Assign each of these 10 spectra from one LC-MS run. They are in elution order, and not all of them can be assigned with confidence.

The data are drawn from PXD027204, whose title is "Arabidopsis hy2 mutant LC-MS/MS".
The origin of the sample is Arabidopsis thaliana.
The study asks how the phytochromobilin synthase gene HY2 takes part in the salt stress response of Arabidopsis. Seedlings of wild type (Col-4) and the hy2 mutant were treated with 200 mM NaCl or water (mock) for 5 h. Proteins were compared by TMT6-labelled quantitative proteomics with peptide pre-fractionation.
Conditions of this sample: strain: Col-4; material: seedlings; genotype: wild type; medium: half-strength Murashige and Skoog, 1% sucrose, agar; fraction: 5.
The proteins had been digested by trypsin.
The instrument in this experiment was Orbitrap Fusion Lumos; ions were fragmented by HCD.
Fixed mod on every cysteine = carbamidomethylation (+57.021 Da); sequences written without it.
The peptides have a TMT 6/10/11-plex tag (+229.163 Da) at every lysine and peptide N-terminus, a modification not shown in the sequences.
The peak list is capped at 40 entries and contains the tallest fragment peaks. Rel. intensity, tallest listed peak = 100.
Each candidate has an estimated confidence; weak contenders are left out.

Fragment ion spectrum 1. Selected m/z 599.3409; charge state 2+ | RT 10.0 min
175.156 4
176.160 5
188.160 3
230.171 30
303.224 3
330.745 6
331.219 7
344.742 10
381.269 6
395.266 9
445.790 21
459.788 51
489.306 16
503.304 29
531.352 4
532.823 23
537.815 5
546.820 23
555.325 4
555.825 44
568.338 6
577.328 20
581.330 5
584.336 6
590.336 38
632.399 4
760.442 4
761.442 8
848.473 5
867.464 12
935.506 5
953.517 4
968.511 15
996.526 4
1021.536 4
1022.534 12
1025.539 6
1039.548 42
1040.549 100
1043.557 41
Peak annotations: 230.171 tag ion | 303.224 a1 | 331.219 b1 | 459.788 b4++ | 503.304 b5++ | 537.815 b6-H2O++ | 546.820 b6++ | 590.336 p-H2O++ | 867.464 y6
First choice: TKTESSS
Posterior probability: 55%
Not ruled out: none found
Precursor neutral mass: 1196.667 Da

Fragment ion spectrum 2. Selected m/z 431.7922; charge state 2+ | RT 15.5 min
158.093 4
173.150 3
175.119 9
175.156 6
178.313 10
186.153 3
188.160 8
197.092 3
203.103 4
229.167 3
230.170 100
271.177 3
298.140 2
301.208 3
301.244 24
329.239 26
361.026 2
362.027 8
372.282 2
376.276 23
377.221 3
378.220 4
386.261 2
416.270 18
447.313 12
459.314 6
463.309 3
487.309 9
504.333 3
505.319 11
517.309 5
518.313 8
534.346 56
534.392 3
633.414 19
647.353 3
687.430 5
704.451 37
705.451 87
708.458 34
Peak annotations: no ion series assigned
First choice: no confident match
Precursor neutral mass: 861.570 Da

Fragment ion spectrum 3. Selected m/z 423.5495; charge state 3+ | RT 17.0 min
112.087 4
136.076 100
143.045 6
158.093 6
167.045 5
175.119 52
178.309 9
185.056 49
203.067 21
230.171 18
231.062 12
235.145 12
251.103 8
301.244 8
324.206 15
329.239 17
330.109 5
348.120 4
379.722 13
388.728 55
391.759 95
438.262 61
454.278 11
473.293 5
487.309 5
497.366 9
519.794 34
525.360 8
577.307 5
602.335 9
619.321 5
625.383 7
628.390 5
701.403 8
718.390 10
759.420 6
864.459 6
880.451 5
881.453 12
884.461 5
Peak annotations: no ion series assigned
First choice: no peptide assigned
Precursor neutral mass: 1267.627 Da

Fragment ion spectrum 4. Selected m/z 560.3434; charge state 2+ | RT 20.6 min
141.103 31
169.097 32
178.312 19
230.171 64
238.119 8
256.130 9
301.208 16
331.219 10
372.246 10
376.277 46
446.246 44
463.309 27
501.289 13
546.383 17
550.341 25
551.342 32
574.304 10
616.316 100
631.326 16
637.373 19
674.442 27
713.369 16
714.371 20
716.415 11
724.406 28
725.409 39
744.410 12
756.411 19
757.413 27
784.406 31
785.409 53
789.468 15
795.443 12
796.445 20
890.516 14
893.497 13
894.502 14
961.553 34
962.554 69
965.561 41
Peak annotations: no ion series assigned
First choice: unidentified
Precursor neutral mass: 1118.672 Da
A peptide near this m/z would explain some peaks: AAEDPAPASSSSK, 3+, precursor 559.30. Ions: 372.246 b2 | 376.277 y1 | 463.309 y2 | 501.289 b3 | 550.341 y3 | 616.316 b4 | 637.373 y4 | 713.369 b5 | 724.406 y5 | 784.406 b6 | 795.443 y6

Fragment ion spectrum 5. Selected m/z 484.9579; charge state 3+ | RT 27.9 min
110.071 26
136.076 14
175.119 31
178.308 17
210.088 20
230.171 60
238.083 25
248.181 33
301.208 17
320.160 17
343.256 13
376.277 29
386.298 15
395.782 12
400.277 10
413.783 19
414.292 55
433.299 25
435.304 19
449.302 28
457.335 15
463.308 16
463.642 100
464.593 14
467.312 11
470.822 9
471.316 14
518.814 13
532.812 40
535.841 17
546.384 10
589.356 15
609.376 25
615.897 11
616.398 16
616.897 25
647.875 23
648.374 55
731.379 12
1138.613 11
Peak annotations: 136.076 immonium Y | 175.119 y1 | 230.171 tag ion | 532.812 b5++ | 589.356 b6++
First choice: KYQGELTR
Posterior probability: 45%
Not ruled out: none found
Precursor neutral mass: 1451.852 Da

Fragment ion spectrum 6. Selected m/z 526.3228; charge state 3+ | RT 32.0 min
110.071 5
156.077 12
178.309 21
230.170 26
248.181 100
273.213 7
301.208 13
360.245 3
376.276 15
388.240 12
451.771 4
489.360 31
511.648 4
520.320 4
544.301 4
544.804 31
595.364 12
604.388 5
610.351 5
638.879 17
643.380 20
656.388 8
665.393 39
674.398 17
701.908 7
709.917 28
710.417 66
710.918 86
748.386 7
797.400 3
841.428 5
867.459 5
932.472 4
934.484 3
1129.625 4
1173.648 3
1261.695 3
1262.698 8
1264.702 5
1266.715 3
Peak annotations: no ion series assigned
First choice: none found
Precursor neutral mass: 1575.947 Da

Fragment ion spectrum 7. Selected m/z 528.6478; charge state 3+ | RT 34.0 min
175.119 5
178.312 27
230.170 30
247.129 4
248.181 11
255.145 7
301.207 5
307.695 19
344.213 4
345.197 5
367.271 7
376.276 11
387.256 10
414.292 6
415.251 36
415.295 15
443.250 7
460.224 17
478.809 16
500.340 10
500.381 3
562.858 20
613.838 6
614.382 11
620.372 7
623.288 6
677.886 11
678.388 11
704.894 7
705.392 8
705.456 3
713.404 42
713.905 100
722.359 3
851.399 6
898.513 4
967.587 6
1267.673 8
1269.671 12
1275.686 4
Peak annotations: 230.170 tag ion | 345.197 b1 | 376.276 y1 | 460.224 b2 | 562.858 y5++ | 620.372 y6++ | 623.288 b3
First choice: DDYLKDK
Posterior probability: 55%
Not ruled out: none found
Precursor neutral mass: 1582.922 Da

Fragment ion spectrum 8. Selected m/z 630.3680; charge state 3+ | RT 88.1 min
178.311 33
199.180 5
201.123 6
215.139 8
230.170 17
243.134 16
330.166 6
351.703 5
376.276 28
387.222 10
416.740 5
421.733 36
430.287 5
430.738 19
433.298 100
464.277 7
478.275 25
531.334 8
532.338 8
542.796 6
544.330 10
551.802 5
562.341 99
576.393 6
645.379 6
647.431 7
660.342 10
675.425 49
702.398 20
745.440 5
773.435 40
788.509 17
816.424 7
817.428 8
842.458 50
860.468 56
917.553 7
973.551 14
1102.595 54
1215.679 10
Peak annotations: no ion series assigned
First choice: unidentified
Precursor neutral mass: 1888.082 Da

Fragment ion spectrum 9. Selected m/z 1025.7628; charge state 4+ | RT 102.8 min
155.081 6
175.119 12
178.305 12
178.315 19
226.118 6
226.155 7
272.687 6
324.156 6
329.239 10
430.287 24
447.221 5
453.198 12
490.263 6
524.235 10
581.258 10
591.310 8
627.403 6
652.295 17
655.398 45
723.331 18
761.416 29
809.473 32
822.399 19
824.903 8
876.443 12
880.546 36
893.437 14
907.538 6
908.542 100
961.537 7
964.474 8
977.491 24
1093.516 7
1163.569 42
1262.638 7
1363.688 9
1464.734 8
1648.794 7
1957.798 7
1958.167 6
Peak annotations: no ion series assigned
First choice: unknown
Precursor neutral mass: 4099.022 Da

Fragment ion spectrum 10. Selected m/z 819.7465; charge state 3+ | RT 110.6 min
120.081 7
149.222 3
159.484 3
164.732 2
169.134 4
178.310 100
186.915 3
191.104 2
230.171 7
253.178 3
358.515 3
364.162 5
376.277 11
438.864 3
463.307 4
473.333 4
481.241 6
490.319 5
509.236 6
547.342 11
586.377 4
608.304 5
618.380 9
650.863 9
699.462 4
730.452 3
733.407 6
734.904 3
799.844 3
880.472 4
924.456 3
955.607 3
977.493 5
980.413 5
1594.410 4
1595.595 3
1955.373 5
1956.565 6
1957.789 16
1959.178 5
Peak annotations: no ion series assigned
First choice: no peptide assigned
Precursor neutral mass: 2456.218 Da